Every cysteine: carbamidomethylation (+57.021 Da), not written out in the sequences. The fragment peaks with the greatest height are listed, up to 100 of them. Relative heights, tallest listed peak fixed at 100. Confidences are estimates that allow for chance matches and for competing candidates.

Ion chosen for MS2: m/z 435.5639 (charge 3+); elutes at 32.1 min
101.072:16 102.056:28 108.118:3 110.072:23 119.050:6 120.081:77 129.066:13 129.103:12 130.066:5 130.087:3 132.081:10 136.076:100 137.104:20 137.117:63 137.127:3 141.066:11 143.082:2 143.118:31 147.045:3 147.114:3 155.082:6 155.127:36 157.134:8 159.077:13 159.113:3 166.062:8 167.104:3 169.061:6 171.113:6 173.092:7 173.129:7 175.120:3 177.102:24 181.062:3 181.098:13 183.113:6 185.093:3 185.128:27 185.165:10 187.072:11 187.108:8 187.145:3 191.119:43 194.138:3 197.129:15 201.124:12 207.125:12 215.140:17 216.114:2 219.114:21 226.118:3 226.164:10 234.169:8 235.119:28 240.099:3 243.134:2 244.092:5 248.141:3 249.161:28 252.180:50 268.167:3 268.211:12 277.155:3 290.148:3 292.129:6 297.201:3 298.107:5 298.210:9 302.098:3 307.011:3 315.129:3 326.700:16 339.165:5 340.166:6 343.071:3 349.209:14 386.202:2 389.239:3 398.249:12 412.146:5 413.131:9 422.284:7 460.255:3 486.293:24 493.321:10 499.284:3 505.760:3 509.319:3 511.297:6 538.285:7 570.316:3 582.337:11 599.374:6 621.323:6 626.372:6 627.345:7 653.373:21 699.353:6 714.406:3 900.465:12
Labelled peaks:
y1 +K[Label:13C(6)15N(2)] 155.127
y2 +P 252.180
y3 +H 389.239
y4 +P 486.293
y5 +L 599.374
y6 +D 714.406
y8 +GE 900.465
b2 +IY 277.155
y1-H2O 137.117
y2-H2O 234.169
y9-H2O²⁺ 505.760
a2 249.161
int(GED) 302.098
int(QGE) 315.129
imm. Q 101.072
imm. E 102.056
imm. H 110.072
imm. Y 136.076
Possible identities:
  IYQGEDLPHPK[Label:13C(6)15N(2)]	highly likely
Matched intensity: 35%
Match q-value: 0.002
Residues the ladder does not order: I1-Y2, G4-E5

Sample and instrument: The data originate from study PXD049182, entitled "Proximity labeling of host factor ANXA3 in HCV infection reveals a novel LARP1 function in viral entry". The sample was digested using trypsin. The spectra come from Q Exactive, and fragmentation was by HCD.